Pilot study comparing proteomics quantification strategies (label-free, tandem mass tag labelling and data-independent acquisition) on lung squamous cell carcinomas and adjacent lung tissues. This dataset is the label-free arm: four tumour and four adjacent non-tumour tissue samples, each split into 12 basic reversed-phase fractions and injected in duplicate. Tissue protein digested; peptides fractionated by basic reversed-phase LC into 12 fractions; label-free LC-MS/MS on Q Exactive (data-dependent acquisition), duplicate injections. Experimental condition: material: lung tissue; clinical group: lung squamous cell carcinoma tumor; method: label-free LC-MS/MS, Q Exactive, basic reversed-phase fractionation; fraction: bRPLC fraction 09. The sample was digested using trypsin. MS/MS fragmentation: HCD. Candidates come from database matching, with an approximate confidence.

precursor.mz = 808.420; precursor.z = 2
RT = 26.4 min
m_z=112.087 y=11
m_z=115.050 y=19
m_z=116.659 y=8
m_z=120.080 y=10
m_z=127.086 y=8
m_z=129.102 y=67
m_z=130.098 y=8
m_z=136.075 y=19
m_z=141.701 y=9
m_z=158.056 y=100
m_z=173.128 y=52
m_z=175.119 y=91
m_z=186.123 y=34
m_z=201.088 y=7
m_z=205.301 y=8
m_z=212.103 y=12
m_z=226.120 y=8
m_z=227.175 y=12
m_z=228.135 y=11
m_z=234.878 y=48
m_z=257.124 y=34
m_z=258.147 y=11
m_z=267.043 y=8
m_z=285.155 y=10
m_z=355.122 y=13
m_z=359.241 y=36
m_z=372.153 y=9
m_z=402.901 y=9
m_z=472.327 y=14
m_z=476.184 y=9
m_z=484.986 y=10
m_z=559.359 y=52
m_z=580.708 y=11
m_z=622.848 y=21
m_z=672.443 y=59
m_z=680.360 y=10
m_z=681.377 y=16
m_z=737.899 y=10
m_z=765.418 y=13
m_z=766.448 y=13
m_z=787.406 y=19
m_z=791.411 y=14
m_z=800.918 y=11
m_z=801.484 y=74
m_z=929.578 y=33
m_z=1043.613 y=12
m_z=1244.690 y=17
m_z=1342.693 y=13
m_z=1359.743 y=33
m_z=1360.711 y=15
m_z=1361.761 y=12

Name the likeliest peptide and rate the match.
#1 [Carbamyl]-NVDSNNKELSIAIR [99%]

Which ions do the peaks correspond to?
158.06: b1 | 175.12: y1 | 801.48: y7 | 672.44: y6 | 559.36: y5 | 359.24: y3 | 257.12: b2 | 929.58: y8 | 1359.74: y12 | 622.85: y11 2+ | 1244.69: y11 | 472.33: y4 | 1342.69: y12-NH3 | 355.12: b3-NH3 | 1043.61: y9 | 258.15: int. KE | 112.09: Imm-R-NH3 | 680.36: y12 2+ | 372.15: b3

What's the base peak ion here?
m/z 158.056: b1, the first residue (N), charge 1+.

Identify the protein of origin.
DNA-dependent protein kinase catalytic subunit (PRKDC, P78527), residues 351 to 364.

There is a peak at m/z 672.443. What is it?
For m/z 672.443, the assignment is y6: the last 6 residues (LSIAIR), charge 1+.